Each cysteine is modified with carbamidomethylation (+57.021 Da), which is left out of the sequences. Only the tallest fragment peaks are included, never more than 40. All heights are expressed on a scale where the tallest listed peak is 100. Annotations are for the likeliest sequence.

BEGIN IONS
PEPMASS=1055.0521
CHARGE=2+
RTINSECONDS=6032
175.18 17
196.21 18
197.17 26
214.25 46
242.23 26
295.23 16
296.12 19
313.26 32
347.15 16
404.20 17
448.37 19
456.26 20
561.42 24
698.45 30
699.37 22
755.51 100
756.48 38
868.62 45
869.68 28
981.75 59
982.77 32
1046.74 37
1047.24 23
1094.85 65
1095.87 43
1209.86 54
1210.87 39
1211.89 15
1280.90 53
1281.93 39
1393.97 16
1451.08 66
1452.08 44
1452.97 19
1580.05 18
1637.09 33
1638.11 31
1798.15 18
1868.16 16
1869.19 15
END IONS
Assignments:
* 755.51 = y6
* 1451.08 = y13
* 1094.85 = y9
* 981.75 = y8
* 1209.86 = y10
* 1280.90 = y11
* 214.25 = a2
* 868.62 = y7
* 1452.08 = y13 iso1
* 1095.87 = y9 iso1
* 1281.93 = y11 iso1
* 1210.87 = y10 iso1
* 756.48 = y6 iso1
* 1637.09 = y15
* 982.77 = y8 iso1
* 313.26 = b3
* 1638.11 = y15 iso1
* 698.45 = y5
* 869.68 = y7 iso1
* 242.23 = b2
* 561.42 = y4
* 456.26 = b4-17
* 448.37 = y3
* 296.12 = b3-17
* 1580.05 = y14
* 175.18 = y1
* 295.23 = b3-18
* 1393.97 = y12
* 1868.16 = y17
* 1869.19 = y17 iso1
Sequences that fit:
- QLACGEGLADLIIGHLCIR, probability 0.99
PTMs: only the fixed ones
Elemental formula: C90H153N27O27S2
Calculated mass: 2108.0871 Da
Precursor error: +1.2 ppm
Share of listed intensity explained: 84%
Bond coverage: 16 of 18
Order taken from the database: Q1-L2, C17-I18

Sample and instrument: Digestion: trypsin. Fragmentation was carried out by HCD. Expect fragment mass errors of up to 0.5 m/z.